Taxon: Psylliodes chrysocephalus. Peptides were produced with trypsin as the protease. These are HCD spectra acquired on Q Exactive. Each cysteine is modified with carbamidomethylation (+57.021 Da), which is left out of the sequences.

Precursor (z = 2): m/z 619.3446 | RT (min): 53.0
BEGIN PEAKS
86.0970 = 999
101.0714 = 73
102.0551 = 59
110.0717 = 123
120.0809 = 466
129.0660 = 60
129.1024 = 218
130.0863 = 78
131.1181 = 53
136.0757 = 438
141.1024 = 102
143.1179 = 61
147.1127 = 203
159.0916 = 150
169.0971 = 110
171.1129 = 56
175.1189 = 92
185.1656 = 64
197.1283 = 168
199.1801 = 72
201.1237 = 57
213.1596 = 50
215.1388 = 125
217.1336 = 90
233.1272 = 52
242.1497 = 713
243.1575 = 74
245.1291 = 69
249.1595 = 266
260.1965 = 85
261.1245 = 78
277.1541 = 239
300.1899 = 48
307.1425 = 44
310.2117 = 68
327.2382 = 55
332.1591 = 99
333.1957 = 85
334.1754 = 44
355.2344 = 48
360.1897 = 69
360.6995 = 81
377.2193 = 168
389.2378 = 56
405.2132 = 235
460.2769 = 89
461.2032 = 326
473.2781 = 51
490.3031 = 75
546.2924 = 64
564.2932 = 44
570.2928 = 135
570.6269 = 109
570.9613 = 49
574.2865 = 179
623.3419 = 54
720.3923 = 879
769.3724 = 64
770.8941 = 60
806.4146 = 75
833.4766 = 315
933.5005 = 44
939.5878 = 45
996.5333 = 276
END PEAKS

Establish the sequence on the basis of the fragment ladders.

Precursor at m/z 619.3446 and 2+, hence neutral mass 1236.675 Da.

y series, C-terminal residue first, counted from water plus a proton (19.018):
y1 147.1127: +128.0949 = K
y2 260.1965: +113.0838 = L/I
y3 389.2378: +129.0413 = E
y4 460.2769: +71.0391 = A
y5 623.3419: +163.0650 = Y
y6 720.3923: +97.0504 = P
y7 833.4766: +113.0843 = L/I
y8 996.5333: +163.0567 = Y
From the end of the y ladder to the whole peptide (MH+): 241.15 = tentatively L/I + Q, order unknown

b series, N-terminal residue first, counted from a proton (1.007):
b ion 129.0660: +128.0587 = tentatively Q, or A + G, order unknown
b ion 242.1497: +113.0837 = L/I
b ion 405.2132: +163.0635 = Y

Reading, N- to C-terminus: (128.0587 Da)LYLPYAELK (unresolved stretches are given as masses). Leu and Ile weigh the same, so both are written L.

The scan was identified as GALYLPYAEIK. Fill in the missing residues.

128.0587 = GA (calculated 128.059)
Total: 1236.675 Da calculated, 1236.675 Da from the precursor.

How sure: secure
What each peak is:
  86.0970 immonium L/I
  720.3923 y6
  242.1497 b3
  136.0757 immonium Y
  461.2032 int(PYAE)
  833.4766 y7
  996.5333 y8
  249.1595 int(LY-CO)
  277.1541 int(LY)
  405.2132 b4
  129.1024 y1-H2O
  147.1127 y1
  574.2865 int(PYAEI)
  377.2193 a4
  332.1591 int(PYA)
  460.2769 y4
  260.1965 y2
  360.6995 y6++
  261.1245 int(PY)
  130.0863 y1-NH3
  101.0714 a2
  129.0660 b2
  102.0551 immonium E
  389.2378 y3
  623.3419 y5
  233.1272 int(PY-CO)